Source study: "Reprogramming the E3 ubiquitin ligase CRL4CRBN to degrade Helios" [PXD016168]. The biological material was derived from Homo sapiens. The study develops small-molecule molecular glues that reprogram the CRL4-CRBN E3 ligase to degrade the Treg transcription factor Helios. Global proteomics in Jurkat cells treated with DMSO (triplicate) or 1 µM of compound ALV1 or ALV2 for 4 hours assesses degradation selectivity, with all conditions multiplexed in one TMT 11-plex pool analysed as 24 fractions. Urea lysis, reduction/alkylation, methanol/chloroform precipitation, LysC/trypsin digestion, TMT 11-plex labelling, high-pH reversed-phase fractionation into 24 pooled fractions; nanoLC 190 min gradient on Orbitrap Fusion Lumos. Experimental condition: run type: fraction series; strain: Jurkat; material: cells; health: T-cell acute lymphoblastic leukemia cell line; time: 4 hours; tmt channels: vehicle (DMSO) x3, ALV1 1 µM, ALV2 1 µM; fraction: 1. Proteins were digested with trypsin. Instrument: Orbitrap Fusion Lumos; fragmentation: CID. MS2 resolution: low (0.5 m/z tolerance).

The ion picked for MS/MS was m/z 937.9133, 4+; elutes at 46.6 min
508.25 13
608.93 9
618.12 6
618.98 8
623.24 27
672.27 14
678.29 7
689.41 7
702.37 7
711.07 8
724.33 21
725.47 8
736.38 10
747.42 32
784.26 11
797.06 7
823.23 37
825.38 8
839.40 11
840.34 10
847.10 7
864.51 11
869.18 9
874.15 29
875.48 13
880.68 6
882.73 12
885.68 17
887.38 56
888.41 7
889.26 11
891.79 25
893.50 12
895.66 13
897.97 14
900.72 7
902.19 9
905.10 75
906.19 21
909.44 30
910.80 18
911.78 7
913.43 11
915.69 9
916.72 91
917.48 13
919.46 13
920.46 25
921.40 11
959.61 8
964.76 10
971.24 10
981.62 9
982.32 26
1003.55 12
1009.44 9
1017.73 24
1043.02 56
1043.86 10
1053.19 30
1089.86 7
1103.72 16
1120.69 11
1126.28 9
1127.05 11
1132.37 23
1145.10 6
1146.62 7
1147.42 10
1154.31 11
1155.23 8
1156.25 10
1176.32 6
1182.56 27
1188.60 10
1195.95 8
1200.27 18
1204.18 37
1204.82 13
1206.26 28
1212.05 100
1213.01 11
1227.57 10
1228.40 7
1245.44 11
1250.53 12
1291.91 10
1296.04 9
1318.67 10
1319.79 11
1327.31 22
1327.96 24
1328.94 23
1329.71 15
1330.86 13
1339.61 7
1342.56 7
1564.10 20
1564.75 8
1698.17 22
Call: NAGNAEDPHTETQQPEATAAATSNPSSMTDTPGNPAAP, very likely
Calculated mass: 3747.6191 Da; Precursor mass error: +1.3 ppm; Bonds covered: 12 of 37; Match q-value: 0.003; Source protein: BAG family molecular chaperone regulator 3 (BAG3, O95817); Precursor neutral mass: 3747.624 Da
Annotated peaks: 508.25 is y(6)-H2O, 623.24 is y(7), 672.27 is b(7), 724.33 is y(8), 725.47 is y(8) iso1, 747.42 is b(14)^2, 839.40 is y(9), 889.26 is b(9)-NH3, 1017.73 is b(20)^2, 1053.19 is b(21)^2, 1103.72 is b(22)^2, 1204.18 is b(24)^2, 1227.57 is y(13)-H2O, 1245.44 is y(13), 1296.04 is b(26)^2, 1339.61 is b(27)^2, 1342.56 is y(14)